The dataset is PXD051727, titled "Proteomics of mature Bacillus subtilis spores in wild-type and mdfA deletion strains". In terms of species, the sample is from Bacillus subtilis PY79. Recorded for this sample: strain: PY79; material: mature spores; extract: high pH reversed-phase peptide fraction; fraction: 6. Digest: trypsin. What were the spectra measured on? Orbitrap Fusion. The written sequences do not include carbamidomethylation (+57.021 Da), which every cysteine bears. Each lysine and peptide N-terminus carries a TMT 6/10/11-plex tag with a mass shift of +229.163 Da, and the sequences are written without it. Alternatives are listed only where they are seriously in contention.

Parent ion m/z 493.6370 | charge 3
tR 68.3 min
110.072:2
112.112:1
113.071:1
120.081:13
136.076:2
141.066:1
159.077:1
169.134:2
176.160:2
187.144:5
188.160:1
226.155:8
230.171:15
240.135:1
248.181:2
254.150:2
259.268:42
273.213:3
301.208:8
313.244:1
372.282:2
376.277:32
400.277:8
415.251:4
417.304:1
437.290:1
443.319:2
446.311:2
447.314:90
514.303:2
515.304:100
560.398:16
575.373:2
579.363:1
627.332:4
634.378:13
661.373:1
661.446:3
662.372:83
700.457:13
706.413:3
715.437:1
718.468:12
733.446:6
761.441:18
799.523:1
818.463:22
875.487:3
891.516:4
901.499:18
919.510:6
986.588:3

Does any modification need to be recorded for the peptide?
No modifications to list.

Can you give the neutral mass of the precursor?
1477.889 Da; that is (m/z − 1.00728) times 3.

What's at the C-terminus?
Lysine, symbol K.

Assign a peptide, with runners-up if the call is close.
1. AVDFVGTIAK: confident

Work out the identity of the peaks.
376.277 y1, 447.314 y2, 560.398 y3, 661.446 y4, 718.468 y5, 301.208 b1, 400.277 b2, 515.304 b3, 662.372 b4, 761.441 b5, 818.463 b6, 919.510 b7, 700.457 y5-H2O, 799.523 y6-H2O, 901.499 b7-H2O, 273.213 a1, 372.282 a2, 634.378 a4, 733.446 a5, 891.516 a7, 141.066 GT-H2O internal, 159.077 GT internal, 120.081 immonium F, 230.171 tag ion

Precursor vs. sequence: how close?
That is an error of -1.2 ppm, since the calculated m/z is 493.6376.

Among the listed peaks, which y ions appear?
y1, y2, y3, y4 and y5.

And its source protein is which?
ATP-dependent RNA helicase DbpA (dbpA, P42305), residues 418 to 427.